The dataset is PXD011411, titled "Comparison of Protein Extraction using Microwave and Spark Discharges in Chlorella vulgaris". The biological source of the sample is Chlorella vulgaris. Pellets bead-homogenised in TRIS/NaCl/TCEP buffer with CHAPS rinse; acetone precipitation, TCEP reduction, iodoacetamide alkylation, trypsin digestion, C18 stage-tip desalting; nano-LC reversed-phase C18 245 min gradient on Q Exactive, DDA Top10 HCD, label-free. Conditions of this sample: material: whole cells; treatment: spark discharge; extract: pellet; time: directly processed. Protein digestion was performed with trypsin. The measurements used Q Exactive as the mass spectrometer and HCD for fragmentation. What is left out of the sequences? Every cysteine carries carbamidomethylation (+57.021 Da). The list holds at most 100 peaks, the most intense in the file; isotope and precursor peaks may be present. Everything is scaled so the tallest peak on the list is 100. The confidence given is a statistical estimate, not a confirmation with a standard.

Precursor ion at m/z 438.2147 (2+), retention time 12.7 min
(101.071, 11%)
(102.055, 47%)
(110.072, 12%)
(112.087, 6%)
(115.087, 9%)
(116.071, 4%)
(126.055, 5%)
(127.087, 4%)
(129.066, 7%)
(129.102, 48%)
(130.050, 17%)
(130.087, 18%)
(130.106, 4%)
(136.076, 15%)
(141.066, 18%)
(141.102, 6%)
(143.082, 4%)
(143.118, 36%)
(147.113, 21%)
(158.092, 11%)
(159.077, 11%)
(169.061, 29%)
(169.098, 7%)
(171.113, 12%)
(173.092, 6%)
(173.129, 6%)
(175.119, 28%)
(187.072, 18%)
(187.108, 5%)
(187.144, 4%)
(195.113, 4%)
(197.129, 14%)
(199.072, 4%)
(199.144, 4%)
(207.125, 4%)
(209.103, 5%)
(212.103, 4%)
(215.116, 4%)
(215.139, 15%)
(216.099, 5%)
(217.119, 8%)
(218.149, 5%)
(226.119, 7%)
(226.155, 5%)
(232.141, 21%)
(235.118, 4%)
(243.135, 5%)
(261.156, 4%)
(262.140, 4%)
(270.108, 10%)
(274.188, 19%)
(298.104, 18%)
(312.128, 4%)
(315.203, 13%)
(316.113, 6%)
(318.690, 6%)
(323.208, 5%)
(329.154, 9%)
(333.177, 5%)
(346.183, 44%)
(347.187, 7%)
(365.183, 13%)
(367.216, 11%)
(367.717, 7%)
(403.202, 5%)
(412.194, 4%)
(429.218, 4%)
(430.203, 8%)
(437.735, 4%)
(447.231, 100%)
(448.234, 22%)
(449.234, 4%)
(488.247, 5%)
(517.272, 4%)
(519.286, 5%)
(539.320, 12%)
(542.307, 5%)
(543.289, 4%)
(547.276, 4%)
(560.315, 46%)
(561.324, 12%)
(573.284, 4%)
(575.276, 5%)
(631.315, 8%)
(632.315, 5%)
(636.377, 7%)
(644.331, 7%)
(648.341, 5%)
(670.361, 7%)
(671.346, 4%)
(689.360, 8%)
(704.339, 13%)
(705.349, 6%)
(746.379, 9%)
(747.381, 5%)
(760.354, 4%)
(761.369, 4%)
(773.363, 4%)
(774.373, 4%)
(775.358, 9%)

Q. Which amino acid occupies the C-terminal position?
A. Arginine, R.

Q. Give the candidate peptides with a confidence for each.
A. EGELTNGR
Conf.: 99%

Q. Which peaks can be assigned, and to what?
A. a1 102.055 | immonium R-NH3 112.087 | y1-NH3 158.092 | a2 159.077 | b2-H2O 169.061 | y1 175.119 | b2 187.072 | internal LT-CO 187.144 | internal LT-H2O 197.129 | y2-NH3 215.116 | internal LT 215.139 | internal TN 216.099 | y2 232.141 | internal EL 243.135 | b3-H2O 298.104 | b3 316.113 | y3-NH3 329.154 | y3 346.183 | y3 iso1 347.187 | y7-NH3^2 365.183 | y4-H2O 429.218 | y4-NH3 430.203 | y4 447.231 | y4 iso1 448.234 | y4 iso2 449.234 | y5-H2O 542.307 | y5-NH3 543.289 | y5 560.315 | y6-H2O 671.346 | y6 689.360 | y7 746.379 | y7 iso1 747.381

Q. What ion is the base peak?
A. m/z 447.231 is labelled y4, which refers to the last 4 residues (TNGR), charge 1+.